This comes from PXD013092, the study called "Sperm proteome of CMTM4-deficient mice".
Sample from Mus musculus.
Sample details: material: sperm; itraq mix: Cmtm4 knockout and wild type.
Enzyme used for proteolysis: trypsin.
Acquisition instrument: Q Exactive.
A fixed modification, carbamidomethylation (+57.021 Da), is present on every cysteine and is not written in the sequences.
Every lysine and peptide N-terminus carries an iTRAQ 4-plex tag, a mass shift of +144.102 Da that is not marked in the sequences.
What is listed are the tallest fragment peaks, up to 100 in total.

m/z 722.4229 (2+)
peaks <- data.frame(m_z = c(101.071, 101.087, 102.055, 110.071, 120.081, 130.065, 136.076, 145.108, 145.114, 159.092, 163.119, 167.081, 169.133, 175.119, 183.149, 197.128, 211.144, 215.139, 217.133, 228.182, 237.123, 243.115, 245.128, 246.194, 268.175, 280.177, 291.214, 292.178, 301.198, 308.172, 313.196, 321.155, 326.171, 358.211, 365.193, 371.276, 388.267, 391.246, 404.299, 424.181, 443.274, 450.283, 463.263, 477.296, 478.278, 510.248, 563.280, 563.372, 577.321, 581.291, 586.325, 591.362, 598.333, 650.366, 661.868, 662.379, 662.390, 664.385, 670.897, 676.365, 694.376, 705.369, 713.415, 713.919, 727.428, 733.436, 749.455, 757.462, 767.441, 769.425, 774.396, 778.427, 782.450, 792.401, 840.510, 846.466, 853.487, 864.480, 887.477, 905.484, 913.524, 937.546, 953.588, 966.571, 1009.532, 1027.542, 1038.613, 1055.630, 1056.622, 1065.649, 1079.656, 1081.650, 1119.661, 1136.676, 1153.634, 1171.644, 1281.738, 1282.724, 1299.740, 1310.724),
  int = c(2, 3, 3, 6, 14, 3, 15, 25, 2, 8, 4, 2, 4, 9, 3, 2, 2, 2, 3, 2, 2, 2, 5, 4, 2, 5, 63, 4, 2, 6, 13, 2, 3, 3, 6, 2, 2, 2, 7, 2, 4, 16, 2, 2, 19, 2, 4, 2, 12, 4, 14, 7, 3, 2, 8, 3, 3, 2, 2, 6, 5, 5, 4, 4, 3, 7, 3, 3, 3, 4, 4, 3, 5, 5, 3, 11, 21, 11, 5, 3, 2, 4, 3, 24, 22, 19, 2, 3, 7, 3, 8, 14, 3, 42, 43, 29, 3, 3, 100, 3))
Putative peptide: no confident match
Precursor neutral mass: 1442.831 Da